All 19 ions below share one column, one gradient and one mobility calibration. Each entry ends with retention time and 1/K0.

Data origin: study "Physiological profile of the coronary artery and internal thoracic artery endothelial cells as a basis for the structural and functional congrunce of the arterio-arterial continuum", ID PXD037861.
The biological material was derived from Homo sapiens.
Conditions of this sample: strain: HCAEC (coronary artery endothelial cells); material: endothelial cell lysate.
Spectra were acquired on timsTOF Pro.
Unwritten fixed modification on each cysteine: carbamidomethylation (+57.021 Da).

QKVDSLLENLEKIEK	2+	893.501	28.9	1.135
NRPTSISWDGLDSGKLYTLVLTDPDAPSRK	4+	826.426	34.0	1.066
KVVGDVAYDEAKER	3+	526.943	10.1	0.859
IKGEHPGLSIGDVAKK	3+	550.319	12.0	0.912
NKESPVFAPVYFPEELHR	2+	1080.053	28.7	1.240
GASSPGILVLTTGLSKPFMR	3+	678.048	36.7	0.938
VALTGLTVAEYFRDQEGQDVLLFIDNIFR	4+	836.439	47.2	1.070
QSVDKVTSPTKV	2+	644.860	9.6	0.966
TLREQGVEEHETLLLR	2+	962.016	18.1	1.200
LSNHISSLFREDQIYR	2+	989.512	23.4	1.211
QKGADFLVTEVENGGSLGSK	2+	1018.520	26.0	1.189
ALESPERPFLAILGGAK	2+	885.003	33.6	1.133
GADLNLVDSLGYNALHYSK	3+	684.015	33.4	0.990
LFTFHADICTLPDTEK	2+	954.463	28.6	1.175
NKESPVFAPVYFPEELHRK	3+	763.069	24.9	1.000
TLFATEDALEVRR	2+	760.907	22.5	1.078
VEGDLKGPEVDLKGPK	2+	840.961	15.1	1.098
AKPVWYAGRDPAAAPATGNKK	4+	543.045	12.0	0.885
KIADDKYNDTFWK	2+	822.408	17.1	1.081